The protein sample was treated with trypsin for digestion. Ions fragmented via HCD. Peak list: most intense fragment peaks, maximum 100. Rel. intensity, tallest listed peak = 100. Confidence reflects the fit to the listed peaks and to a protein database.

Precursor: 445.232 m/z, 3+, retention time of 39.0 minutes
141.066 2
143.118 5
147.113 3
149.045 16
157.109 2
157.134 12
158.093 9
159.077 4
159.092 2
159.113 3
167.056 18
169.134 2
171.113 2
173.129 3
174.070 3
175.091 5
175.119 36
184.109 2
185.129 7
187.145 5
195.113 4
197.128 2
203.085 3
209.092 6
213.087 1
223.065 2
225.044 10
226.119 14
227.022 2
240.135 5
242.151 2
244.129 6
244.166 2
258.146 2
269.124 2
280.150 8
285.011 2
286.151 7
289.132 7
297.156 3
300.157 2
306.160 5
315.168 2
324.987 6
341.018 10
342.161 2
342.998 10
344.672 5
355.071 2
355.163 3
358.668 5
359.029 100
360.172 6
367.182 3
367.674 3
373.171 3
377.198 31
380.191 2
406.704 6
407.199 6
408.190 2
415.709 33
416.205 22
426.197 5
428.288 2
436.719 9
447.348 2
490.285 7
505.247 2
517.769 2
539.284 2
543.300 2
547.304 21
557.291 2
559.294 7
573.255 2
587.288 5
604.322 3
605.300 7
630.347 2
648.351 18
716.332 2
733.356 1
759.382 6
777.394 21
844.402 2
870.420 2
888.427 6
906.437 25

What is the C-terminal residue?
Arginine, written R.

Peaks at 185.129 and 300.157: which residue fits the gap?
The observed gap, 115.028, agrees with the residue mass of aspartate (D), 115.027.

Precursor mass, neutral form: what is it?
(m/z − 1.00728) × 3 = 1332.674 Da.

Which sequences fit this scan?
LADKEETGIAMR
Certainty: 0.99
Competing matches: none

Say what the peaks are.
175.12 -> y1; 377.20 -> y3; 906.44 -> y8; 777.39 -> y7; 547.30 -> y5; 648.35 -> y6; 157.13 -> a2; 158.09 -> y1-NH3; 289.13 -> y2-NH3; 490.29 -> y4; 185.13 -> b2; 888.43 -> y8-H2O; 759.38 -> y7-H2O; 360.17 -> y3-NH3; 306.16 -> y2; 355.16 -> internal-DKE-H2O; 373.17 -> internal-DKE; 517.77 -> y9++; 315.17 -> internal-ADK; 242.15 -> internal-GIA; 630.35 -> y6-H2O; 557.29 -> b5; 157.11 -> y1-H2O; 844.40 -> b8; 380.19 -> y7-H2O++; 539.28 -> b5-H2O; 300.16 -> b3

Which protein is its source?
Protein-glutamine gamma-glutamyltransferase 2 (TGM2, F7DA17), residues 465 to 476.

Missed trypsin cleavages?
1 skipped, after K4.

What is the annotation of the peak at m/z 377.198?
m/z 377.198 is assigned as y3, that is, the last 3 residues (AMR), charge 1+.

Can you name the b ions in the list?
b2, b3, b5 and b8.